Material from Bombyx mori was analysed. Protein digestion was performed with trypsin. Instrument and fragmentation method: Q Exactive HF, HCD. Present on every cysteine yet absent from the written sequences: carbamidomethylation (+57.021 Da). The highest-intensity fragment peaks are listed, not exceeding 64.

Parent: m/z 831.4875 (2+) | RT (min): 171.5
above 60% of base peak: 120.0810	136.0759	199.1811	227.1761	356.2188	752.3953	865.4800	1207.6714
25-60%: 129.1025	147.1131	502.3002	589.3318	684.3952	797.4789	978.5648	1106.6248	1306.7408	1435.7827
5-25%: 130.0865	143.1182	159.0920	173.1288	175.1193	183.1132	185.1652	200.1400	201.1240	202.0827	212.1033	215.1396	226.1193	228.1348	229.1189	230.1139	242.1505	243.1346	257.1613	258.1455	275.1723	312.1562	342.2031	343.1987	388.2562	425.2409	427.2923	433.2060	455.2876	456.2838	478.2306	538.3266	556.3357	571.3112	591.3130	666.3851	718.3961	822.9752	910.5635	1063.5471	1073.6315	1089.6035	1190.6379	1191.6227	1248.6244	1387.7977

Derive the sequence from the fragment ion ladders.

From precursor m/z 831.4875 and charge 2+, the neutral mass comes to 1660.960 Da.

y series read C-terminus first; origin at water plus a proton (19.018):
y1 147.1131: +128.0953 = K
y2 275.1723: +128.0592 = Q
y3 388.2562: +113.0839 = L/I
y4 502.3002: +114.0440 = N
y5 589.3318: +87.0316 = S
y6 752.3953: +163.0635 = Y
y7 865.4800: +113.0847 = L/I
y8 978.5648: +113.0848 = L/I
y9 1106.6248: +128.0600 = Q
y10 1207.6714: +101.0466 = T
y11 1306.7408: +99.0694 = V
y12 1435.7827: +129.0419 = E
MH+ exceeds the last y ion by 226.19, corresponding to a gap consistent with L/I + L/I

Take a proton (1.007) as the start and read the b series from the N-terminus:
b2 227.1761: +226.1688 = a gap consistent with L/I + L/I
b3 356.2188: +129.0427 = E
b4 455.2876: +99.0688 = V
b5 556.3357: +101.0481 = T
b6 684.3952: +128.0595 = Q
b7 797.4789: +113.0837 = L/I
b8 910.5635: +113.0846 = L/I
b9 1073.6315: +163.0680 = Y
b(n) 1387.7977: +314.1662 = a gap that fits K + W (order open)
From the final b ion to the whole peptide (MH+ minus water): 256.16 = a gap that fits K + Q (order open)

What the steps support is <226.1688>EVTQLLYSNLQK; they leave the rest open. L is written for L/I.

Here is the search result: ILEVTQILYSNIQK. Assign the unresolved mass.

Gap 226.1688 -> IL (226.168)
Peptide mass: 1660.940 Da (calculated).

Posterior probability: 99%
Annotated peaks: y1-H2O = 129.1025 | y1-NH3 = 130.0865 | imm(Y) = 136.0759 | y1 = 147.1131 | int(VT-CO) = 173.1288 | int(VT-H2O) = 183.1132 | a2 = 199.1811 | int(NI-CO) = 200.1400 | int(VT) = 201.1240 | int(SN) = 202.0827 | int(TQ-H2O) = 212.1033 | int(LE-CO) = 215.1396 | b2 = 227.1761 | int(NI) = 228.1348 | int(EV) = 229.1189 | int(TQ) = 230.1139 | int(QI) = 242.1505 | int(LE) = 243.1346 | y2-H2O = 257.1613 | y2-NH3 = 258.1455 | y2 = 275.1723 | int(LEV) = 342.2031 | int(TQI) = 343.1987 | b3 = 356.2188 | y3 = 388.2562 | a4 = 427.2923 | b4 = 455.2876 | int(TQIL) = 456.2838 | int(LYSN) = 478.2306 | y4 = 502.3002 | b5-H2O = 538.3266 | b5 = 556.3357 | y5 = 589.3318 | b6-H2O = 666.3851 | b6 = 684.3952 | y12++ = 718.3961 | y6 = 752.3953 | b7 = 797.4789 | y7 = 865.4800 | b8 = 910.5635 | y8 = 978.5648 | b9 = 1073.6315 | y9-NH3 = 1089.6035 | y9 = 1106.6248 | y10-NH3 = 1190.6379 | y10 = 1207.6714 | y11 = 1306.7408 | b12 = 1387.7977 | y12 = 1435.7827